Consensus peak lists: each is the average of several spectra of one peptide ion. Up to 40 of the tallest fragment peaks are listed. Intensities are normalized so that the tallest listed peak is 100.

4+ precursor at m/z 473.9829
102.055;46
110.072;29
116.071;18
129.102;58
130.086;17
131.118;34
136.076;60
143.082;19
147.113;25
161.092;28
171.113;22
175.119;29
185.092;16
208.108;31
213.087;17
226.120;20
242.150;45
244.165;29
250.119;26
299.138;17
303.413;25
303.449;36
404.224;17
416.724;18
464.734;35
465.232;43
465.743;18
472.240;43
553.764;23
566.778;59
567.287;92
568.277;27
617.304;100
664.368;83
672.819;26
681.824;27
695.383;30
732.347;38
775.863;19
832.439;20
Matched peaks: 175.119 is y1; 404.224 is y3; 567.287 is y4; 695.383 is y5; 832.439 is y6; 416.724 is y6++; 566.778 is y9++; 617.304 is y10++; 681.824 is y11++; 732.347 is y12++; 775.863 is y13++; 242.150 is b2; 472.240 is y7-NH3++; 672.819 is y11-H2O++; 102.055 is Imm-E; 110.072 is Imm-H; 136.076 is Imm-Y
Peptide: IQTSTETGN(deam)QHKYQTR
Confidence in the match: 0.99
Chemical formula: C78H125N25O30; Calculated monoisotopic mass: 1891.9024 Da; Share of listed intensity explained: 51%; Backbone bonds with an ion: 11 of 15; Protein match: TraT complement resistance protein (traT, P13979); Organism: Escherichia coli

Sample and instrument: The biological source of the sample is Escherichia coli. The data were collected using HCD fragmentation.